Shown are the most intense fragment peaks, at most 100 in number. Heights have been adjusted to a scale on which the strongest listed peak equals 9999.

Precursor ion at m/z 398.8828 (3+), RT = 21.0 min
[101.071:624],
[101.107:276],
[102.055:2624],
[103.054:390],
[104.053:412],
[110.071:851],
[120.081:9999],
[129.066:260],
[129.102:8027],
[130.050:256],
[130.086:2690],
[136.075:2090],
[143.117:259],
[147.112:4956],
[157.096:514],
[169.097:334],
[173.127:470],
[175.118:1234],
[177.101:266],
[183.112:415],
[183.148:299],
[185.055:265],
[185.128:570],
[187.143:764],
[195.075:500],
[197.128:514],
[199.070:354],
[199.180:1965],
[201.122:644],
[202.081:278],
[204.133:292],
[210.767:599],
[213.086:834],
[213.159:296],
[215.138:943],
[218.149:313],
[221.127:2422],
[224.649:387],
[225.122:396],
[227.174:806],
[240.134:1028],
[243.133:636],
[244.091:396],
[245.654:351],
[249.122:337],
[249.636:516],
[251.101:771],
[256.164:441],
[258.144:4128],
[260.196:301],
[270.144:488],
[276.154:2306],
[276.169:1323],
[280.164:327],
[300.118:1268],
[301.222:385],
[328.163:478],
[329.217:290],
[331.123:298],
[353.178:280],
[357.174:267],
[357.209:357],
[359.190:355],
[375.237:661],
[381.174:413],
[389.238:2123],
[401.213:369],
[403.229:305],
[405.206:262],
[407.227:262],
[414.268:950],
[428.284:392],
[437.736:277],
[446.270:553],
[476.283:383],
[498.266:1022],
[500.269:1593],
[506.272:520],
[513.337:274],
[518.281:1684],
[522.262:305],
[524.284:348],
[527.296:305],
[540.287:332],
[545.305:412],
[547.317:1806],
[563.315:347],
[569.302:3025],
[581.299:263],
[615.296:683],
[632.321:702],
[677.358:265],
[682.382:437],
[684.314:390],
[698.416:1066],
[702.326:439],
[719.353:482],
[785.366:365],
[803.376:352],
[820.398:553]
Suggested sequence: FKVTSNELEK
Confidence: 0.99
Modified residues: none; Theoretical neutral mass: 1193.6292 Da; Bond coverage: 9 of 9; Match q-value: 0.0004; Protein match: Tropomyosin-1-like (LOC116306804, A0A6P8J419); Position in protein: 133-142
Labelled peaks: 147.112 -> y1, 276.154 -> y2, 389.238 -> y3, 518.281 -> y4, 632.321 -> y5, 719.353 -> y6, 820.398 -> y7, 524.284 -> y9^2, 276.169 -> b2, 375.237 -> b3, 476.283 -> b4, 563.315 -> b5, 677.358 -> b6, 129.102 -> y1-18, 130.086 -> y1-17, 258.144 -> y2-18, 500.269 -> y4-18, 615.296 -> y5-17, 702.326 -> y6-17, 803.376 -> y7-17, 545.305 -> b5-18, 329.217 -> int. KVT, 331.123 -> int. SNE, 357.174 -> int. NEL, 101.107 -> imm K, 102.055 -> imm E, 120.081 -> imm F

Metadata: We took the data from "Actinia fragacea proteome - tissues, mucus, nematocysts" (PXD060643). Sample: Actinia fragacea. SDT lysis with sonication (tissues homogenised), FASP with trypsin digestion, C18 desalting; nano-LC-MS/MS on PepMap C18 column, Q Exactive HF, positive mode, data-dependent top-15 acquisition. Experimental condition: extract: SDT buffer protein extract, trypsin digest. Cleaved with trypsin. How were the spectra acquired? On Q Exactive HF, using HCD.